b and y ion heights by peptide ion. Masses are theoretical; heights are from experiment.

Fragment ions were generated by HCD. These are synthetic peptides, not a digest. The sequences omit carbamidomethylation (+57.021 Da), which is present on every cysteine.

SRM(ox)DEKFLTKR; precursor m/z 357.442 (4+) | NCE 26
m=175.119 i=389 <y1>
m=196.092 i=83 <b3++>
m=202.634 i=139 <y3++>
m=244.140 i=166 <b2>
m=259.176 i=83 <y4++>
m=303.214 i=555 <y2>
m=307.855 i=805 <y7+++>
m=332.711 i=278 <y5++>
m=396.758 i=278 <y6++>
m=404.262 i=721 <y3>
m=455.708 i=361 <b7++>
m=461.279 i=83 <y7++>
m=506.203 i=999 <b4>
m=512.250 i=139 <b8++>
m=517.346 i=166 <y4>
m=518.793 i=83 <y8++>
m=635.245 i=111 <b5>
m=664.414 i=166 <y5>
m=763.340 i=55 <b6>

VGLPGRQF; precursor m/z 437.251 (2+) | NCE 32
m=157.097 i=100 <b2>
m=166.086 i=190 <y1>
m=270.181 i=20 <b3>
m=294.145 i=40 <y2>
m=302.664 i=380 <y5++>
m=359.206 i=10 <y6++>
m=450.246 i=20 <y3>
m=507.267 i=180 <y4>
m=604.320 i=999 <y5>
m=717.404 i=30 <y6>
m=774.426 i=190 <y7>

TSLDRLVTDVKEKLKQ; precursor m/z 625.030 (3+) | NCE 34
m=147.076 i=669 <y1>
m=189.087 i=170 <b2>
m=275.171 i=230 <y2>
m=287.153 i=20 <b5++>
m=343.695 i=50 <b6++>
m=387.248 i=220 <y6++>
m=388.255 i=100 <y3>
m=393.229 i=20 <b7++>
m=417.198 i=10 <b4>
m=436.782 i=519 <y7++>
m=494.295 i=30 <y8++>
m=501.267 i=60 <b9++>
m=516.350 i=120 <y4>
m=544.819 i=40 <y9++>
m=573.299 i=110 <b5>
m=645.393 i=340 <y5>
m=679.370 i=80 <b12++>
m=686.383 i=150 <b6>
m=728.946 i=30 <y12++>
m=743.417 i=100 <b13++>
m=773.488 i=230 <y6>
m=785.452 i=150 <b7>
m=786.459 i=130 <y13++>
m=799.959 i=210 <b14++>
m=843.001 i=120 <y14++>
m=864.007 i=140 <b15++>
m=872.556 i=40 <y7>
m=886.499 i=130 <b8>
m=987.583 i=40 <y8>
m=1001.526 i=999 <b9>
m=1088.631 i=50 <y9>
m=1100.595 i=180 <b10>
m=1228.690 i=50 <b11>
m=1357.732 i=30 <b12>

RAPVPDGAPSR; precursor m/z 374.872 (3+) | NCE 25
m=163.103 i=50 <b3++>
m=175.119 i=60 <y1>
m=180.106 i=110 <y3++>
m=228.146 i=230 <b2>
m=261.163 i=10 <b5++>
m=262.151 i=30 <y2>
m=318.677 i=20 <b6++>
m=325.198 i=50 <b3>
m=347.188 i=20 <b7++>
m=350.175 i=450 <y7++>
m=359.204 i=529 <y3>
m=424.267 i=999 <b4>
m=430.241 i=40 <y4>
m=487.262 i=430 <y5>
m=602.289 i=360 <y6>
m=636.346 i=40 <b6>
m=693.368 i=160 <b7>
m=699.342 i=180 <y7>
m=764.405 i=20 <b8>

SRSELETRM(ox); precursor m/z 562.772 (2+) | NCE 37
m=166.053 i=901 <y1>
m=244.140 i=146 <b2>
m=423.202 i=195 <y3>
m=460.215 i=268 <b4>
m=480.249 i=439 <b8++>
m=552.245 i=73 <y4>
m=573.299 i=292 <b5>
m=665.329 i=122 <y5>
m=702.342 i=999 <b6>
m=803.389 i=171 <b7>
m=881.403 i=146 <y7>
m=959.490 i=122 <b8>